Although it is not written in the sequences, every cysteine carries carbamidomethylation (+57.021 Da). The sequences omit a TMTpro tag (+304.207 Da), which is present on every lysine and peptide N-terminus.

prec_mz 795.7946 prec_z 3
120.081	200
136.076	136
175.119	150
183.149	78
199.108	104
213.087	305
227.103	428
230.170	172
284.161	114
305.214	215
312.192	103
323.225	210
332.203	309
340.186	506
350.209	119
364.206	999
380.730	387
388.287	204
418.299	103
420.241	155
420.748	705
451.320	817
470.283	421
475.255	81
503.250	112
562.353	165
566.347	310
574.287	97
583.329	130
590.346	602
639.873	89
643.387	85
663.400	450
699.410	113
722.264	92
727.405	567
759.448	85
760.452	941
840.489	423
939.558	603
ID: DGIHLVPELYAIPPDK
P(correct): 99%
Modifications: only the fixed ones
Formula: C99[13C]14H179N21[15N]4O30
Monoisotopic mass: 2384.3601 Da
Precursor error: +0.8 ppm
Share of listed intensity explained: 85%
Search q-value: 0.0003
Order taken from the database: G2-I3, P7-E8, Y10-I12
Annotation:
136.076  imm Y
199.108  internal PE-28
213.087  internal PD
227.103  internal PE
305.214  whole tag
332.203  y3^2+
340.186  internal PEL
364.206  b4^2+
380.730  y4^2+
420.241  b1
420.748  b5^2+
451.320  y1
470.283  b6^2+
503.250  internal PELY
562.353  a3
566.347  y2
574.287  internal PELYA
583.329  b8^2+
590.346  b3
639.873  b9^2+
663.400  y3
699.410  a4
727.405  b4
760.452  y4
840.489  b5
939.558  b6

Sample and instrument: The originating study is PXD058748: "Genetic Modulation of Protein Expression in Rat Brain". The biological source of the sample is Rattus norvegicus. Conditions of this sample: material: whole brain. The digestion used trypsin. The instrument was Orbitrap Fusion, and the fragmentation method was HCD.